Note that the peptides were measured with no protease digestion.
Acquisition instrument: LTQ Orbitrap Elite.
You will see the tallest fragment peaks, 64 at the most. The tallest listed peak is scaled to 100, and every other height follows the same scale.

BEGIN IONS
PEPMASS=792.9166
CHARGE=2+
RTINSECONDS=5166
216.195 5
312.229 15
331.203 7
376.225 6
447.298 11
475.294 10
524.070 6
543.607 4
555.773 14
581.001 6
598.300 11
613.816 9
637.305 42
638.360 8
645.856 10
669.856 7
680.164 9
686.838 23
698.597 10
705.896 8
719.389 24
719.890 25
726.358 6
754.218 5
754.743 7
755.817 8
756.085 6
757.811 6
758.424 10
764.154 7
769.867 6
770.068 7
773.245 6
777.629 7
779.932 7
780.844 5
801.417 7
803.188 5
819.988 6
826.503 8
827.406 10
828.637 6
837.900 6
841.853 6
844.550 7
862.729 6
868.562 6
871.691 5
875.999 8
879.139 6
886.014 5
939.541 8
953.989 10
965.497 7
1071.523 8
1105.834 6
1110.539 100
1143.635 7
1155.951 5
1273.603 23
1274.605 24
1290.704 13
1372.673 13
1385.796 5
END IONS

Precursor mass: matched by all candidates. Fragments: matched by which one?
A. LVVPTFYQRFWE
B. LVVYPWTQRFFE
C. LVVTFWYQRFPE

Chosen: B (LVVYPWTQRFFE).

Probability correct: 99%
Peak assignments: b3 = 312.229, a4 = 447.298, b4 = 475.294, y8²⁺ = 555.773, y4 = 598.300, y9²⁺ = 637.305, b10²⁺ = 645.856, y10²⁺ = 686.838, b11²⁺ = 719.389, b11²⁺ iso1 = 719.890, y5 = 726.358, b6 = 758.424, y6 = 827.406, y8 = 1110.539, b9 = 1143.635, y9 = 1273.603, y9 iso1 = 1274.605, b10 = 1290.704, y10 = 1372.673